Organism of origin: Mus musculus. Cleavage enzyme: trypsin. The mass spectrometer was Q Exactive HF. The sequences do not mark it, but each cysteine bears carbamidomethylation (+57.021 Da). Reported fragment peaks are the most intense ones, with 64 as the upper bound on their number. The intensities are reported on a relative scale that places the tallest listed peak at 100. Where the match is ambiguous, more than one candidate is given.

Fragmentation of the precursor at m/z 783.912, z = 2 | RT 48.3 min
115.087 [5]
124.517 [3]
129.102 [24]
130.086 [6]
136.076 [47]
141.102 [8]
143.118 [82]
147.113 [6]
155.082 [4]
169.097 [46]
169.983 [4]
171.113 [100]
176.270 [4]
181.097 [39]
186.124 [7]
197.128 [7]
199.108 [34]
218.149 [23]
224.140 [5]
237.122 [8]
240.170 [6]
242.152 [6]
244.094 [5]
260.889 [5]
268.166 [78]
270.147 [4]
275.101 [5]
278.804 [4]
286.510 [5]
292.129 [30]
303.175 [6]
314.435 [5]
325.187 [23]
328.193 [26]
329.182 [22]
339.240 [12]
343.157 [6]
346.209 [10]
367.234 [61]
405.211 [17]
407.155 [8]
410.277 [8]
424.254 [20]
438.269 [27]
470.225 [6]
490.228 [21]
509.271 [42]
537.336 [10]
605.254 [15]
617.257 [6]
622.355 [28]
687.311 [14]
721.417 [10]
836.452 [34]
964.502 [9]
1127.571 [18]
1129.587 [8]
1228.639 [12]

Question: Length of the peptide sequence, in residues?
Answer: 14 residues in total.

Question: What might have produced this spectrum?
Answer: GLAPTYQDVLYQAK
Assignment confidence: confident
Other contenders: none found

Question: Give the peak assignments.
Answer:
129.10 y(1)-18
130.09 y(1)-17
136.08 imm Y
141.10 int(AP-28)
143.12 a(2)
147.11 y(1)
169.10 int(AP)
171.11 b(2)
181.10 int(PT-18)
199.11 int(PT)
218.15 y(2)
224.14 b(3)-18
242.15 b(3)
244.09 int(QD)
270.15 int(APT)
292.13 int(YQ)
329.18 y(3)-17
346.21 y(3)
405.21 int(LYQ)
407.16 int(YQD)
490.23 int(PTYQ)
509.27 y(4)
605.25 int(PTYQD)
622.36 y(5)
721.42 y(6)
836.45 y(7)
964.50 y(8)
1127.57 y(9)